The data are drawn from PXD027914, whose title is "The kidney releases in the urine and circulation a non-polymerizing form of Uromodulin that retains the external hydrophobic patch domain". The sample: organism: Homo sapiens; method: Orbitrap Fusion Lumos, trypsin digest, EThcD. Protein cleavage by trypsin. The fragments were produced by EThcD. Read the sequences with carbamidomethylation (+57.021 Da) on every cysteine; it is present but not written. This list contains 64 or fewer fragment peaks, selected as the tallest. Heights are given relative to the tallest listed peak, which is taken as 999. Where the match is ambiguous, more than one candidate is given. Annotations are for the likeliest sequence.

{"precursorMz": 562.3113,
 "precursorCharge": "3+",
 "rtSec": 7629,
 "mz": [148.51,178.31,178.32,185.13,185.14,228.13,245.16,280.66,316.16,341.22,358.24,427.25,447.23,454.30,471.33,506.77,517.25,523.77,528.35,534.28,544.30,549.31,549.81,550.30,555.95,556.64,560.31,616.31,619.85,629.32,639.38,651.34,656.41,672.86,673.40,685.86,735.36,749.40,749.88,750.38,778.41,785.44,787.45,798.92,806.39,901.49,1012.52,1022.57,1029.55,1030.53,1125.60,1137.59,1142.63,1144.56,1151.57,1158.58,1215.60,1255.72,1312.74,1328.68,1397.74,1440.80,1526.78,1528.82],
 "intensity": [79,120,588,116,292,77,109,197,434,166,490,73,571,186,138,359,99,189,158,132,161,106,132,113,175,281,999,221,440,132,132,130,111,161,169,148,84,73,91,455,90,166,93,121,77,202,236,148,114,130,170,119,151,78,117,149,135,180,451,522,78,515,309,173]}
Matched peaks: 447.23 [y4]; 560.31 [y5]; 280.66 [y5++]; 673.40 [y6]; 523.77 [y9++]; 616.31 [y11++]; 672.86 [y12++]; 544.30 [z5]; 785.44 [z7]; 1030.53 [z9]; 1158.58 [z10]; 1215.60 [z11]; 1328.68 [z12]; 778.41 [z14++]; 228.13 [b2]; 341.22 [b3]; 454.30 [b4]; 639.38 [b6]; 1012.52 [b9]; 1125.60 [b10]; 245.16 [c2]; 358.24 [c3]; 471.33 [c4]; 528.35 [c5]; 656.41 [c6]; 787.45 [c7]; 901.49 [c8]; 1029.55 [c9]; 1142.63 [c10]; 1255.72 [c11]; 1312.74 [c12]; 1440.80 [c13]; 556.64 [precursor-NH3+++]
Suggested sequence: LNILGQMNQIIGQSR
Est. probability: 99%
Elemental formula: C71H125N23O22S; Error: +1.8 ppm; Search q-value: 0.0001; Measured neutral mass: 1683.912 Da; Residues the ladder does not order: S14-R15